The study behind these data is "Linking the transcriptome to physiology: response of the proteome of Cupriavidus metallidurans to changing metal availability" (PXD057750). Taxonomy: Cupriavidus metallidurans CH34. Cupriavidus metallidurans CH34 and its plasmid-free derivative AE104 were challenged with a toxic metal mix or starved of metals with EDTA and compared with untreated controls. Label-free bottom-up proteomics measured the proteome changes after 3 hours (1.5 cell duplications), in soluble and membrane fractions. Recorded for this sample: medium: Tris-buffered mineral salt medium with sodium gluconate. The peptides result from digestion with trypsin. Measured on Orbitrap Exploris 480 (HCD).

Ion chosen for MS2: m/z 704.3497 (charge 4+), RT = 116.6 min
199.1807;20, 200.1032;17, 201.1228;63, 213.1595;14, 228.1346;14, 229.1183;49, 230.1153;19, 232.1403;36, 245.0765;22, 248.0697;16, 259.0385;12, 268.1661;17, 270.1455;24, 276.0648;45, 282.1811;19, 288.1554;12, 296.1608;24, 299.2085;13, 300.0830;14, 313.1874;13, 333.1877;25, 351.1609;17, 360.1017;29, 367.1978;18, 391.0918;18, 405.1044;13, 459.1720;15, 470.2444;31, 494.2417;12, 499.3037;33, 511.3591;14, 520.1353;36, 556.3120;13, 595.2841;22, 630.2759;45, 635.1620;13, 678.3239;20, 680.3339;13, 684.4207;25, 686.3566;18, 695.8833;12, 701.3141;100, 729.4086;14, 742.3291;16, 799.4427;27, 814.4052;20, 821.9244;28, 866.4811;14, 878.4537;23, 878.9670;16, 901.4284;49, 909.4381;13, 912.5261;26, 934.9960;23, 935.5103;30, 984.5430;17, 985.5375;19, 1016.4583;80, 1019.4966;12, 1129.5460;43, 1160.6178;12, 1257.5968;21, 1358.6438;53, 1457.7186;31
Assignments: 201.1228 [a2], 213.1595 [internal VL], 229.1183 [b2], 230.1153 [internal TQ], 232.1403 [y2], 245.0765 [internal DE], 248.0697 [internal DC(+57.02)-CO], 276.0648 [internal DC(+57.02)], 299.2085 [internal LK(+57.02)], 333.1877 [y3], 351.1609 [y6^2+], 360.1017 [internal DED], 391.0918 [internal DC(+57.02)D], 405.1044 [internal C(+57.02)DE], 459.1720 [internal DEDV], 470.2444 [y4], 511.3591 [internal VLLK(+57.02)], 520.1353 [internal DC(+57.02)DE], 630.2759 [y5], 701.3141 [y6], 814.4052 [y7], 821.9244 [y14^2+], 878.4537 [y15^2+], 901.4284 [y8], 934.9960 [y16^2+], 984.5430 [y17^2+], 1016.4583 [y9], 1129.5460 [y10], 1257.5968 [y11], 1358.6438 [y12], 1457.7186 [y13]
Match: LDC(+57.02)DEDVVLLK(+57.02)VTQIDSIAC(+57.02)HTGR
ID confidence: 0.90
Share of listed intensity explained: 63%; Cleavages seen: 17 of 23; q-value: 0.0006; Organism: Cupriavidus metallidurans; Order taken from the database: L1-D2, C3-V7, G23-R24